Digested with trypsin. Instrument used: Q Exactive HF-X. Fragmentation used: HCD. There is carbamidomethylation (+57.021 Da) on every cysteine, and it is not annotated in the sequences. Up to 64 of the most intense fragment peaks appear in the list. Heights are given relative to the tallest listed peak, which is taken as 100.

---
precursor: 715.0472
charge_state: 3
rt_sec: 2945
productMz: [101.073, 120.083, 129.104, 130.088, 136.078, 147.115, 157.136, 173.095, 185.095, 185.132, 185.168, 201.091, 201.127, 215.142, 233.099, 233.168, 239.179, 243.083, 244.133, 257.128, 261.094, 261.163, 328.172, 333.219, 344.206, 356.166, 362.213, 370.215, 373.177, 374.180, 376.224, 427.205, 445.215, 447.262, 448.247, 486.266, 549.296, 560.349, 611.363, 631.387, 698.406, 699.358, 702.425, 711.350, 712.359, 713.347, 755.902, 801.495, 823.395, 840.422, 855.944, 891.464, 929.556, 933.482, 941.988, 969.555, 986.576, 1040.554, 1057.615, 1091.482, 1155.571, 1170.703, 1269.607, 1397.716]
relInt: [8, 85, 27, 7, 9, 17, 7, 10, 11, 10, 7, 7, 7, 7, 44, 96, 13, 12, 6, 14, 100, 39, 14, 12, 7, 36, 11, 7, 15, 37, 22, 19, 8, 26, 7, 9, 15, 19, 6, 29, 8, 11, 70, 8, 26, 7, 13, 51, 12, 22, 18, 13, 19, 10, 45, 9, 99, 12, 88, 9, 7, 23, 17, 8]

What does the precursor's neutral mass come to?
2142.120 Da, i.e. (m/z − 1.00728) × 3.

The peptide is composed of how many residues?
19 amino acid residues.

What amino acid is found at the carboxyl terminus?
The residue is lysine (K).

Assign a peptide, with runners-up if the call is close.
FLTAAEIKNDSIQYTDSVK, probability 99%

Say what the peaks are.
ion	m/z
y1	147.115
y3	333.219
y4	448.247
y5	549.296
y6	712.359
y7	840.422
y10	1155.571
y11	1269.607
y12	1397.716
y12^2+	699.358
y13^2+	755.902
y15^2+	855.944
y16^2+	891.464
y17^2+	941.988
b2	261.163
b3	362.213
y1-18	129.104
y1-17	130.088
y7-17	823.395
y17-17^2+	933.482
b3-18	344.206
b9-17^2+	486.266
a2	233.168
internal TAA	244.133
internal TAAE	373.177
imm. Q	101.073
imm. F	120.083
imm. Y	136.078
Probably mixed in: EMIAGQVAALATQK/2 at m/z 715.90, with b2 261.094, b3 374.180, y3 376.224, b4 445.215, y4 447.262, y5 560.349, y6 631.387, y7 702.425, y8 801.495, y9 929.556, y10 986.576, y11 1057.615, y12 1170.703